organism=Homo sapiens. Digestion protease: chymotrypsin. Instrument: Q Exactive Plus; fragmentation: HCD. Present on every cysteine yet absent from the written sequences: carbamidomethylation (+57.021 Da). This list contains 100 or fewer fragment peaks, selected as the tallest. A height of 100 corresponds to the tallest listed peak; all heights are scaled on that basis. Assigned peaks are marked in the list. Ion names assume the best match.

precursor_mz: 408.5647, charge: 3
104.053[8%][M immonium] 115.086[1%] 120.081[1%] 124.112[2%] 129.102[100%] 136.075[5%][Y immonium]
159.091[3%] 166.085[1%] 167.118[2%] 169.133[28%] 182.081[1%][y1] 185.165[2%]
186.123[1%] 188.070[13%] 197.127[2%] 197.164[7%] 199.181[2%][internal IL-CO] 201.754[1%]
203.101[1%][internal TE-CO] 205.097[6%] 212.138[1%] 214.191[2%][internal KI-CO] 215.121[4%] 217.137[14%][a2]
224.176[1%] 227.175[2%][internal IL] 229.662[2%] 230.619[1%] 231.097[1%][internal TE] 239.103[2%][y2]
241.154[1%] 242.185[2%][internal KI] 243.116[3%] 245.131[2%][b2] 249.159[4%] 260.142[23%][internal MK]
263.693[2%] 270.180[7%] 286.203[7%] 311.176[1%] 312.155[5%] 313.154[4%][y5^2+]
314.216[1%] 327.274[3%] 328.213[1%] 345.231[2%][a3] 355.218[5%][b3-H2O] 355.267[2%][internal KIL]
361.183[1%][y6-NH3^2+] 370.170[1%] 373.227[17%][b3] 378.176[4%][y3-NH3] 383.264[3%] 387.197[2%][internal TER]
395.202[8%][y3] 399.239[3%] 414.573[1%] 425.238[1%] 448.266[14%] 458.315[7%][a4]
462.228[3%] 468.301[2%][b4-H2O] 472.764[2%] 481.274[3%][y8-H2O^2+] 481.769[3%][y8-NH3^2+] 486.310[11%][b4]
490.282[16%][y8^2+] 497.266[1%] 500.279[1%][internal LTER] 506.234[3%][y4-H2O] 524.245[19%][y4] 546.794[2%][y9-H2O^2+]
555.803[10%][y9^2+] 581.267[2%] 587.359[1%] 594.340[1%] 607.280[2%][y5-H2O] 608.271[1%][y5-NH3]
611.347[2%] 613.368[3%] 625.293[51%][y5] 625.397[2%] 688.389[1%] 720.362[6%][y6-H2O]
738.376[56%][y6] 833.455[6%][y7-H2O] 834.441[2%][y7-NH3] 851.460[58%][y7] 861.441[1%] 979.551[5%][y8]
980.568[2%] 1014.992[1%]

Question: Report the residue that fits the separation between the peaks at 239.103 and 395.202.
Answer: Peak-to-peak difference 156.099; matches arginine (R), residue mass 156.101.

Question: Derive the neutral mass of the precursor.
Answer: The m/z less the proton mass (1.00728), all multiplied by 3, is 1222.672 Da.

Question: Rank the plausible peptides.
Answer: LMKILTERGY
Confidence: very high, 99%
Other contenders: none

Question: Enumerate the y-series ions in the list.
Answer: y1, y2, y3, y4, y5, y6, y7, y8 and y9.